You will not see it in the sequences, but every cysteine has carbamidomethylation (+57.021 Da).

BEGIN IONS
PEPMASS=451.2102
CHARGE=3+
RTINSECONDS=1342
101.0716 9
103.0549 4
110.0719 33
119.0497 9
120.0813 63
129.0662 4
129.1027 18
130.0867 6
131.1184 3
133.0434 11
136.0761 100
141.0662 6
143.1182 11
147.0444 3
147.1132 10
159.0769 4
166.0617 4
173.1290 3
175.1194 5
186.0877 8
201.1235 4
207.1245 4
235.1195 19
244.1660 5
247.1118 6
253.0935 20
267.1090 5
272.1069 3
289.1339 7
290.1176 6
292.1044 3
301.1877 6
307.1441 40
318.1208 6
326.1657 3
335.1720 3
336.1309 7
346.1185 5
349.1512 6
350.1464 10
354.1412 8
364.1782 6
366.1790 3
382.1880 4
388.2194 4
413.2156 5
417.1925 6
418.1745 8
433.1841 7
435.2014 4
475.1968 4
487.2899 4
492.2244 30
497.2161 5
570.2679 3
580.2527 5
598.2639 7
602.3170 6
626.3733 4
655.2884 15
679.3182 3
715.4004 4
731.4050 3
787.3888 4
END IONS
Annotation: 101.07 is immonium Q, 110.07 is immonium H, 120.08 is immonium F, 129.10 is y(1)-H2O, 130.09 is y(1)-NH3, 133.04 is immonium C(cam), 136.08 is immonium Y, 147.11 is y(1), 173.13 is internal TV-CO, 186.09 is internal GQ, 201.12 is internal TV, 207.12 is internal PH-CO, 235.12 is internal PH, 253.09 is internal HD, 289.13 is y(2)-H2O, 290.12 is y(2)-NH3, 307.14 is y(2), 336.13 is internal HDT-H2O, 346.12 is internal GQC, 349.15 is internal YGQ, 350.15 is internal PHD, 354.14 is internal HDT, 364.18 is b(3)-H2O, 382.19 is b(3), 417.19 is y(3)-H2O, 418.17 is y(3)-NH3, 435.20 is y(3), 475.20 is y(4)-NH3, 492.22 is y(4), 497.22 is b(4), 570.27 is a(5), 580.25 is b(5)-H2O, 598.26 is b(5), 655.29 is y(5), 679.32 is b(6)-H2O
Assignment: FPHDTVYGQCK [secure, 99%]
Modified residues: only the fixed ones
Calculated monoisotopic mass: 1350.6027 Da
Share of listed intensity explained: 78%
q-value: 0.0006
From protein: Fetuin B (FETUB, F6RRV1)
Protein's organism: Equus caballus

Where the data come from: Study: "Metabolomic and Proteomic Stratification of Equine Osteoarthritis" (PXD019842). Sample species: Equus caballus. Sample conditions: material: synovial fluid; extract: native (no depletion). Proteins were cut into peptides with trypsin. Instrument of acquisition: Q Exactive.